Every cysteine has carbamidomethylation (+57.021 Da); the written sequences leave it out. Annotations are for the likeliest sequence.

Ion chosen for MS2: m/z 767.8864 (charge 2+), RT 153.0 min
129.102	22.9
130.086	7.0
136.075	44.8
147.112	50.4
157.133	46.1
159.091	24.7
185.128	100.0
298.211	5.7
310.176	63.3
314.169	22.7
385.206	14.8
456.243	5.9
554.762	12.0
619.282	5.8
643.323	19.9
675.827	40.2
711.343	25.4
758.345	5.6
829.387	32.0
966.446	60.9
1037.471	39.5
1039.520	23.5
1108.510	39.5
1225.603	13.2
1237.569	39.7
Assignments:
y1 +K	147.112
y2 +Y	310.176
y4 +FW	643.323
y5 +D	758.345
y6 +A	829.387
y7 +H	966.446
y8 +A	1037.471
y9 +A	1108.510
y9²⁺	554.762
y10 +E	1237.569
y10²⁺	619.282
y11²⁺ +I	675.827
y12²⁺ +A	711.343
b2 +IA	185.128
b3 +I	298.211
b10	1039.520
b11 +W	1225.603
y1-H2O	129.102
y1-NH3	130.086
a2	157.133
internal AIE	314.169
internal AIEA	385.206
imm. Y	136.075
imm. W	159.091
Rank 1: IAIEAAHADFWYK (0.99)
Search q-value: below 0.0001
Taxon: Pseudomonas putida
Neutral mass: 1533.758 Da
Order not shown by the fragments: none

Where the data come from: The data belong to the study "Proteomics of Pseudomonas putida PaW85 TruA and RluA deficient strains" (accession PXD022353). Organism(s): Pseudomonas putida KT2440. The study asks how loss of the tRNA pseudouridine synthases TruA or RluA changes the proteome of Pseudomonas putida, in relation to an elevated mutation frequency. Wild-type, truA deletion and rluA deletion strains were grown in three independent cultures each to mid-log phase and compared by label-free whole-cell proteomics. Conditions of this sample: strain: PaW85 (KT2440 isogenic); material: whole cells; genotype: rluA deletion; medium: M9 glucose + casamino acids; time: mid-log phase. The digesting enzyme was trypsin. Data were collected on LTQ Orbitrap XL.